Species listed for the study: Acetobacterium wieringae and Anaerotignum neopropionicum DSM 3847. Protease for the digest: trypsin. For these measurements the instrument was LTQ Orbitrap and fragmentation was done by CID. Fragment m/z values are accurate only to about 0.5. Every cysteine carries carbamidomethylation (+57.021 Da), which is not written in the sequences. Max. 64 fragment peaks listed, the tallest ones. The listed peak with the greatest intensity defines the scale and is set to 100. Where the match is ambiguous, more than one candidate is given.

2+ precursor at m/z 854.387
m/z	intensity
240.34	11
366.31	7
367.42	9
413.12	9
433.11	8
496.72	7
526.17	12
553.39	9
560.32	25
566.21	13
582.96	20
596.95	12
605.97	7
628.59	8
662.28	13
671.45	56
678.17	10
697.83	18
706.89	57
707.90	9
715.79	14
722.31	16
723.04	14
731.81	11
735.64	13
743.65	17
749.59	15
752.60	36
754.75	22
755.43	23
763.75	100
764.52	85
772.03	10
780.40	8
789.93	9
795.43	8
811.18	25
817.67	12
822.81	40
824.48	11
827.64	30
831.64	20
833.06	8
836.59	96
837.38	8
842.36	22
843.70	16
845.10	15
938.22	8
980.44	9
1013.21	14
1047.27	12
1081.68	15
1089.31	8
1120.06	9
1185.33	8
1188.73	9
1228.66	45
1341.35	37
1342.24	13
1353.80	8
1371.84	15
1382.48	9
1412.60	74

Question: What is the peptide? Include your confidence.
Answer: RADFDM[Oxidation]LDTFIANY
Estimated probability: 0.99

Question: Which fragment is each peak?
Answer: 1412.60 b12+, 706.89 b12++, 671.45 b11++, 1228.66 b10+, 752.60 b6+, 843.70 y7+, 1081.68 b9+, 980.44 b8+, 367.42 y3+, 605.97 b10-H2O++

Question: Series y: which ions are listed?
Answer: y3 and y7.